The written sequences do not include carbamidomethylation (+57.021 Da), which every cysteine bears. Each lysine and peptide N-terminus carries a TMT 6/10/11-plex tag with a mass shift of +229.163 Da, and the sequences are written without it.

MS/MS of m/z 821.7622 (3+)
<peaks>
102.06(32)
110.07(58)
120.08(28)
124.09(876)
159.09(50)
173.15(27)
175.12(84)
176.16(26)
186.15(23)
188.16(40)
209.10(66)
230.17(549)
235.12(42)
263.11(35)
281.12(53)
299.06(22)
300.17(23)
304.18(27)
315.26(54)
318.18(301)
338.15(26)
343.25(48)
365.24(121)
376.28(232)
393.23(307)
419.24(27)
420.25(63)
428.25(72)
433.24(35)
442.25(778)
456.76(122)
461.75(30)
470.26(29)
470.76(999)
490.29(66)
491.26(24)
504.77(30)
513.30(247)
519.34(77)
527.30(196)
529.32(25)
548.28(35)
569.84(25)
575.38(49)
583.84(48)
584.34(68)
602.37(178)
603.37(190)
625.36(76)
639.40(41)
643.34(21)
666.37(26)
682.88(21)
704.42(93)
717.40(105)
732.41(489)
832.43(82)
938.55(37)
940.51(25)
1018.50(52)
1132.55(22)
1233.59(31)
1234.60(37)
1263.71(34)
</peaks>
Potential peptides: not identified
Measured neutral mass: 2462.265 Da

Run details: The specimen is from Mus musculus. Protein digestion was performed with trypsin. Spectra were acquired by HCD fragmentation; the instrument was Q Exactive.